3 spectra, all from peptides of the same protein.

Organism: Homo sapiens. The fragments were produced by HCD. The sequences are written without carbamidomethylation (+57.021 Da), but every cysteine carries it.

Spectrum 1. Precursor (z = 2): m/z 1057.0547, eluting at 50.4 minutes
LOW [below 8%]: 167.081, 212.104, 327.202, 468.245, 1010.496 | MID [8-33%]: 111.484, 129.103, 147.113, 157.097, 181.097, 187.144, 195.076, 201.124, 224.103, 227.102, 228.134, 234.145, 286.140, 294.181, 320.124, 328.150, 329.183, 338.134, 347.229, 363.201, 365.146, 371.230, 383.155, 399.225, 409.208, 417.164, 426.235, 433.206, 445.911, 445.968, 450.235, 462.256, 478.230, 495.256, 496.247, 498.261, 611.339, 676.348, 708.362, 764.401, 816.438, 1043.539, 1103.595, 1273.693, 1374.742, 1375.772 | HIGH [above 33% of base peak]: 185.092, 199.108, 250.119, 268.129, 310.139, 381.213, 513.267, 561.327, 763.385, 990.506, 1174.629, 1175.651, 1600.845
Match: SPTLNPETVAINLSDVDLSK
P(correct): 0.99
Matched peaks: 129.103: y1-H2O, 147.113: y1, 157.097: a2, 167.081: b2-H2O, 181.097: int(PT-H2O), 185.092: b2, 199.108: int(PT), 201.124: int(TV), 212.104: int(NP), 227.102: int(PE), 228.134: int(LN), 234.145: y2, 268.129: b3-H2O, 286.140: b3, 310.139: int(PET-H2O), 328.150: int(PET), 329.183: int(TLN), 347.229: y3, 371.230: a4, 381.213: b4-H2O, 399.225: b4, 417.164: int(SDVD), 426.235: int(PTLN), 462.256: y4, 495.256: b5-H2O, 513.267: b5, 561.327: y5, 611.339: int(PETVAI), 676.348: y6, 763.385: y7, 990.506: y9, 1103.595: y10, 1174.629: y11, 1273.693: y12, 1374.742: y13, 1600.845: y15

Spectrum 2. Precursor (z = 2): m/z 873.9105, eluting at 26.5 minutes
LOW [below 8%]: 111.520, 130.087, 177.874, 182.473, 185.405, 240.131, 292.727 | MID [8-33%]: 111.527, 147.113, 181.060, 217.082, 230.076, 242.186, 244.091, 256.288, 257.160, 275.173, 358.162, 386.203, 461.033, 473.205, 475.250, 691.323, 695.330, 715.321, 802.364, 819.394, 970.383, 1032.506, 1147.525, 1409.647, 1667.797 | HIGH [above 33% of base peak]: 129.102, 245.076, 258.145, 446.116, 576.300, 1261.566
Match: DEIKNDNVQDTAEQK
P(correct): 0.99
Matched peaks: 129.102: y1-H2O, 130.087: y1-NH3, 147.113: y1, 217.082: a2, 230.076: int(ND), 242.186: int(IK), 245.076: b2, 257.160: y2-H2O, 258.145: y2-NH3, 275.173: y2, 358.162: b3, 386.203: y3-H2O, 475.250: y4, 576.300: y5, 691.323: y6, 695.330: y12(2+), 715.321: b6, 802.364: y7-NH3, 819.394: y7, 1032.506: y9, 1147.525: y10, 1261.566: y11

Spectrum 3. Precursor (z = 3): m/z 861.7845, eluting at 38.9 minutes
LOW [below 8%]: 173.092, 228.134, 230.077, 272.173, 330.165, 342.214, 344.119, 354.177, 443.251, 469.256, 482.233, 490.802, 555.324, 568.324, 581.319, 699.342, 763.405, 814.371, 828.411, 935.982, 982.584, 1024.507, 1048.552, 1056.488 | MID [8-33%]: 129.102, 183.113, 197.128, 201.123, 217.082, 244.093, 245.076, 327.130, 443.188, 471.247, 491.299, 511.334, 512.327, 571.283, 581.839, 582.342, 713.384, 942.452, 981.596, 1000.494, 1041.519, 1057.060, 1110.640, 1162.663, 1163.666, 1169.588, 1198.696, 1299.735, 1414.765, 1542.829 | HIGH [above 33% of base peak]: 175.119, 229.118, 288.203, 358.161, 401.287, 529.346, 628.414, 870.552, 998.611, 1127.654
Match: IDEIKNDNVQDTAEQKVQLLRN
P(correct): 0.99
Matched peaks: 173.092: int(TA), 201.123: a2, 217.082: int(DT), 228.134: int(VQ), 229.118: b2, 230.077: int(ND), 244.093: int(QD), 245.076: int(DE), 330.165: a3, 344.119: int(NDN), 358.161: b3, 443.188: int(NDNV), 443.251: a4, 471.247: b4, 491.299: y8-NH3(2+), 511.334: int(QLLR), 555.324: y9-H2O(2+), 713.384: b6, 763.405: y13-NH3(2+), 828.411: b7, 870.552: y7, 935.982: y16(2+), 942.452: b8, 998.611: y8, 1041.519: b9, 1057.060: y18(2+), 1127.654: y9, 1169.588: b10, 1198.696: y10, 1299.735: y11, 1414.765: y12, 1542.829: y13

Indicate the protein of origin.
Tumor necrosis factor receptor superfamily member 6 (FAS, P25445).

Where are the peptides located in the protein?
SPTLNPETVAINLSDVDLSK (212-231), IDEIKNDNVQDTAEQKVQLLRN (259-280), DEIKNDNVQDTAEQK (260-274).

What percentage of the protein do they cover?
Sequence coverage: 42/335 residues, 13%.